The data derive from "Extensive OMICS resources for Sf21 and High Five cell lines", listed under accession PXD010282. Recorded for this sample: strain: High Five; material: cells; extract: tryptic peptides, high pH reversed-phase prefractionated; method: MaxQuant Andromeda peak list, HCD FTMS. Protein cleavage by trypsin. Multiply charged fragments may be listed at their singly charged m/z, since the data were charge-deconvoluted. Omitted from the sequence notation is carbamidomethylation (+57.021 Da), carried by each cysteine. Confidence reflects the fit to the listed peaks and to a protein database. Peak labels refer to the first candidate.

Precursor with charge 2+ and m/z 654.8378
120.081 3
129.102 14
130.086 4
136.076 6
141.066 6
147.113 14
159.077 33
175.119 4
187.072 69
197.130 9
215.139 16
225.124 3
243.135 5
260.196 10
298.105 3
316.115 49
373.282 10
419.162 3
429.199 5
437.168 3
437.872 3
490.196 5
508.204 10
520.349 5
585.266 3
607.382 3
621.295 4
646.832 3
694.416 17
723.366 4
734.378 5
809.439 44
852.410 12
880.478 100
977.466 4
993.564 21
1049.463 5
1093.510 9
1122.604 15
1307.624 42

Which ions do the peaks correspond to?
- y1 +K, 147.11
- y2 +I, 260.20
- y3 +I, 373.28
- y4 +F, 520.35
- y5 +S, 607.38
- y6 +S, 694.42
- y7 +D, 809.44
- y8 +A, 880.48
- y9 +I, 993.56
- y10 +E, 1122.60
- b2 +GE, 187.07
- b3 +E, 316.12
- b4 +I, 429.20
- y1-18, 129.10
- y1-17, 130.09
- b3-18, 298.11
- a2, 159.08
- EI-28 internal, 215.14
- EI-18 internal, 225.12
- EI internal, 243.14
- DSSF internal, 437.17
- F immonium, 120.08

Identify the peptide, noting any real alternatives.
{"GEEIADSSFIIK": "99%"}

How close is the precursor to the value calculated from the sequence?
Theoretical m/z = 654.8377, thus error = +0.1 ppm.

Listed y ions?
y1, y2, y3, y4, y5, y6, y7, y8, y9 and y10.

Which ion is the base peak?
Assignment for m/z 880.478: y8, i.e. the last 8 residues (ADSSFIIK), charge 1+.

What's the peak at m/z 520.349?
The peak at m/z 520.349 is assigned to y4, which represents the last 4 residues (FIIK), charge 1+.